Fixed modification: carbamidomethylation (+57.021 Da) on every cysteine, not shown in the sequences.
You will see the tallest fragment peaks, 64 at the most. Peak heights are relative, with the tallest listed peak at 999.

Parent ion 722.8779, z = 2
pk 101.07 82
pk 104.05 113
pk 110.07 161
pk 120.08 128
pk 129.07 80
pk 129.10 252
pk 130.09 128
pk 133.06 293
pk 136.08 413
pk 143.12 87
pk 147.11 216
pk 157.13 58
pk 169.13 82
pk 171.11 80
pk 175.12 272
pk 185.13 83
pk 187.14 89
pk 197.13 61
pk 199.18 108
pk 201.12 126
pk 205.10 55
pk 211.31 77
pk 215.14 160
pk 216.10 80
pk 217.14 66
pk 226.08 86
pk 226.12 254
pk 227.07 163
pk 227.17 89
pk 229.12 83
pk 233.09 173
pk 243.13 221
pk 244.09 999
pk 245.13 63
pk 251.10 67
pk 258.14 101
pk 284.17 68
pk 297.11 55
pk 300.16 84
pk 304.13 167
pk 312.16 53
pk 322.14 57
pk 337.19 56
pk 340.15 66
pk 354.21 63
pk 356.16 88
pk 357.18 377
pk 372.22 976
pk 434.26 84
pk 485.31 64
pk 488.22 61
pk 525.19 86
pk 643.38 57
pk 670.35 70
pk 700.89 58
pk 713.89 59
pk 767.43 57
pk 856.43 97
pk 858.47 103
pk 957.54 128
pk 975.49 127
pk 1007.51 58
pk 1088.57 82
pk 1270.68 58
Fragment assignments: 244.09 = b2; 372.22 = y3; 357.18 = b3; 226.12 = int PQ; 129.10 = y1-18; 147.11 = y1; 227.07 = b2-17; 215.14 = int TI; 130.09 = y1-17; 957.54 = y9; 104.05 = imm(M); 858.47 = y8; 258.14 = y2-17; 187.14 = int TI-28; 226.08 = b2-18; 1088.57 = y10; 101.07 = imm(Q); 216.10 = a2; 217.14 = int LM-28; 340.15 = b3-17; 485.31 = y4; 354.21 = y3-18; 245.13 = int LM; 488.22 = b4; 197.13 = int TI-18; 643.38 = y6
Candidate: DQLMVNTGTIPQK
Conf.: 99%
PTMs: none
Measured neutral mass: 1443.741 Da
Residues the ladder does not order: D1-Q2, N6-T7, G8-T9, P11-Q12

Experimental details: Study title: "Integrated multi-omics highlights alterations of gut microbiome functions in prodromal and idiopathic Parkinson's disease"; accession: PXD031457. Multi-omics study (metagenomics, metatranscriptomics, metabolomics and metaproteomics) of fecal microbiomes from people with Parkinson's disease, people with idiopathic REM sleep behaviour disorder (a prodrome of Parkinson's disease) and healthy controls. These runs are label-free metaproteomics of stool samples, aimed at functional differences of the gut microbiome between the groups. Conditions of this sample: organism: human gut metagenome; material: feces. For digestion, trypsin was used. Spectra were acquired on Q Exactive HF.